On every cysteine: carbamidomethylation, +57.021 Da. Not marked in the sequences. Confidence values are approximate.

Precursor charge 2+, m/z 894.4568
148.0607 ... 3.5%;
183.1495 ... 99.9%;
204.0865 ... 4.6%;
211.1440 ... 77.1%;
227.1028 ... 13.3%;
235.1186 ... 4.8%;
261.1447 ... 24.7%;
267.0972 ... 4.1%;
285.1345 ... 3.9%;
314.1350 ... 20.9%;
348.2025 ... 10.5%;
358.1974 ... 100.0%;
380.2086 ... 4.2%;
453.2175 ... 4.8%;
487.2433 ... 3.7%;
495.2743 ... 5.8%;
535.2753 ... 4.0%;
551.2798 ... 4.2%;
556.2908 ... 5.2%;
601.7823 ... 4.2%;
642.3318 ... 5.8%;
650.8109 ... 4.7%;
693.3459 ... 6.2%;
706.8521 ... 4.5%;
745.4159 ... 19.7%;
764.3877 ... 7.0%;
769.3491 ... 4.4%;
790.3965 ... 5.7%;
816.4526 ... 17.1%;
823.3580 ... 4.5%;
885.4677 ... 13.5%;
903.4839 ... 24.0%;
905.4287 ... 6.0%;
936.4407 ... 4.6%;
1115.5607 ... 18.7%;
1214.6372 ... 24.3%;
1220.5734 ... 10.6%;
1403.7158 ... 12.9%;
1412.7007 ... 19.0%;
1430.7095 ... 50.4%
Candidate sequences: {"LPHFLHASPDVSEPIE": "99%"}
PTMs: none; Formula: C82H122N20O25; Theoretical neutral mass: 1786.8890 Da; Species: Mus musculus; Order taken from the database: L1-P2, L5-H6, P9-D10
Ions assigned: y1 at 148.0607; y2 at 261.1447; y3 at 358.1974; y4 at 487.2433; b2 at 211.1440; b3 at 348.2025; b4 at 495.2743; b6 at 745.4159; b7 at 816.4526; b8 at 903.4839; b10 at 1115.5607; b11 at 1214.6372; b13 at 1430.7095; b14(2+) at 764.3877; b8-H2O at 885.4677; b12-H2O(2+) at 642.3318; b13-H2O at 1412.7007; b13-H2O(2+) at 706.8521; a2 at 183.1495; internal-EP at 227.1028; internal-PH at 235.1186; internal-HF at 285.1345; internal-SEP at 314.1350; internal-HFLH at 535.2753

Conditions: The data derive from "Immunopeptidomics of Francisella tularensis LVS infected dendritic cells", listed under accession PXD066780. No protease step here; the peptides were measured undigested. Acquisition was done on Q Exactive.